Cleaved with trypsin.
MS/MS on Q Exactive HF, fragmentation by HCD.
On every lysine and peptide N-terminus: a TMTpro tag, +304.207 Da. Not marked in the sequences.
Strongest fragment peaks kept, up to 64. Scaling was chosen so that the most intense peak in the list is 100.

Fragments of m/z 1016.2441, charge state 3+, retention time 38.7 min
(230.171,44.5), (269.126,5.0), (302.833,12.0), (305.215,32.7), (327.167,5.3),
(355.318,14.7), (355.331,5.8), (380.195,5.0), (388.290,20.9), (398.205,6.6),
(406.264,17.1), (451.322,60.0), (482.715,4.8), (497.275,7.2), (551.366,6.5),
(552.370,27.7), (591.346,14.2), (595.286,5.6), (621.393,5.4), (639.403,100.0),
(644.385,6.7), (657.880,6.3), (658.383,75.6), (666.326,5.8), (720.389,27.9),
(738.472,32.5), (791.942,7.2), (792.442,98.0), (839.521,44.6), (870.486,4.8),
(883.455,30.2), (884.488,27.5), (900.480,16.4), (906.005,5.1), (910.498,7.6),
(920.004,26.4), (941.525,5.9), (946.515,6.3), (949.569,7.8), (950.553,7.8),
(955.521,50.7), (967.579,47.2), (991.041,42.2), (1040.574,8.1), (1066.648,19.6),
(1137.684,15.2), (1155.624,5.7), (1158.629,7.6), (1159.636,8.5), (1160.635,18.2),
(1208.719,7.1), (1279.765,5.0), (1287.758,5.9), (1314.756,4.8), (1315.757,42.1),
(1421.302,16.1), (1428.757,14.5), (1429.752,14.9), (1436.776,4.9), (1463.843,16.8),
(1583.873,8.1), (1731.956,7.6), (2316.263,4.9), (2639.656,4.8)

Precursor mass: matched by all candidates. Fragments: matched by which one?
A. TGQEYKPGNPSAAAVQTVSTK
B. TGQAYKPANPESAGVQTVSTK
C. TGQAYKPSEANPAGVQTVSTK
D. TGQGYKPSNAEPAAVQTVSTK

A. Matching b and y ions: 25 for A, 11 for B, 11 for C and 15 for D.

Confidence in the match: almost certain, 99%
Peak identities: 451.32 y1; 552.37 y2; 639.40 y3; 738.47 y4; 839.52 y5; 967.58 y6; 1066.65 y7; 1137.68 y8; 1208.72 y9; 1279.77 y10; 1463.84 y12; 1731.96 y15; 406.26 b1; 591.35 b3; 720.39 b4; 883.46 b5; 1315.76 b6; 658.38 b6(2+); 1583.87 b9; 792.44 b9(2+); 884.49 b11(2+); 920.00 b12(2+); 955.52 b13(2+); 991.04 b14(2+); 1040.57 b15(2+); 621.39 y3-H2O; 949.57 y6-H2O; 950.55 y6-NH3; 946.52 b13-H2O(2+); 1287.76 a6; 269.13 int(PGN); 327.17 int(PSAA); 398.21 int(PSAAA); 497.28 int(PSAAAV); 305.22 cleaved tag